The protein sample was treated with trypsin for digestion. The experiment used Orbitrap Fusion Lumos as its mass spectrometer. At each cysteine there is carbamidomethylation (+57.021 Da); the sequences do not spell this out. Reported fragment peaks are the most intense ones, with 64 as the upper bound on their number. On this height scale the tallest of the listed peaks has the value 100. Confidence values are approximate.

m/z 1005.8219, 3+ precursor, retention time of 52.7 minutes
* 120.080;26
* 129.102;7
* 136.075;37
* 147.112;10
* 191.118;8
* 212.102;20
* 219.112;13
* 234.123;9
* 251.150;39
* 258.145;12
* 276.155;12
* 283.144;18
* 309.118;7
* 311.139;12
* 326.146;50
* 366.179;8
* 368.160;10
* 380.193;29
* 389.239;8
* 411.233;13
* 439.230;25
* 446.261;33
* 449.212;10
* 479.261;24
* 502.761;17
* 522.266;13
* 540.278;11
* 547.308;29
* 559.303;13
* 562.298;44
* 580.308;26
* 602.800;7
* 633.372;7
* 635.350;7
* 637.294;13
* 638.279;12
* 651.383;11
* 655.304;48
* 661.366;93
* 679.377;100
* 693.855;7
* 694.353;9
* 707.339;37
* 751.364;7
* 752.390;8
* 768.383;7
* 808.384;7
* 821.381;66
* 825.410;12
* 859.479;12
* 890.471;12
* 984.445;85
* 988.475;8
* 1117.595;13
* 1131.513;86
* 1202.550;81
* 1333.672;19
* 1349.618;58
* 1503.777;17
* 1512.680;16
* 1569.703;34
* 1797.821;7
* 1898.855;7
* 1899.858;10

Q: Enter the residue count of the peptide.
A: A total of 26 residues.

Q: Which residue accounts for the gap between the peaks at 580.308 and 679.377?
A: Observed difference: 99.069. Matching residue: valine (V). Residue mass: 99.068.

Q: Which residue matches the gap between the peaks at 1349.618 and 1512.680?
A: The gap amounts to 163.062; the matching residue is tyrosine (Y) at residue mass 163.063.

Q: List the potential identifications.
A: LHEVTVPNNITDLGYFAFYNCTGLEK
ID confidence: almost certain
Alternative assignments: none

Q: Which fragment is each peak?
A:
679.377,b6
661.366,b6-H2O
1131.513,y9
984.445,y8
1202.550,y10
821.381,y7
1349.618,y11
326.146,internal PNN
655.304,internal PNNITD
562.298,b5-H2O
251.150,b2
136.075,Imm-Y
707.339,y6
1569.703,y13
446.261,y4
547.308,y5
380.193,b3
120.080,Imm-F
580.308,b5
439.230,internal PNNI
479.261,b4
212.102,internal PN
1333.672,b12
283.144,internal YF-CO
502.761,b9^2
1503.777,b14
1512.680,y12
219.112,internal FA
559.303,b10^2
1117.595,b10
276.155,y2
311.139,internal YF
825.410,b15-NH3^2
258.145,y2-H2O
890.471,b8
651.383,a6
540.278,internal PNNIT
368.160,internal GYF
1899.858,y16+i
147.112,y1
191.118,internal FA-CO
366.179,internal HEV
389.239,y3
752.390,b14^2
1898.855,y16
1797.821,y15
129.102,y1-H2O

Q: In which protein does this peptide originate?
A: Leucine-rich repeat domain-containing protein (CUB97_07530, A0A2M8MA79), residues 202 to 227; it is shared, with other genes numbering 7.

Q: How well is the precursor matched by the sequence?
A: -1.5 ppm, based on a calculated m/z of 1005.8234.

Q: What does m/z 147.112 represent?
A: At m/z 147.112 the ion is y1, which denotes the last residue (K), charge 1+.

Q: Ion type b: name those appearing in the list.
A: b2, b3, b4, b5, b6, b8, b9, b10, b12 and b14.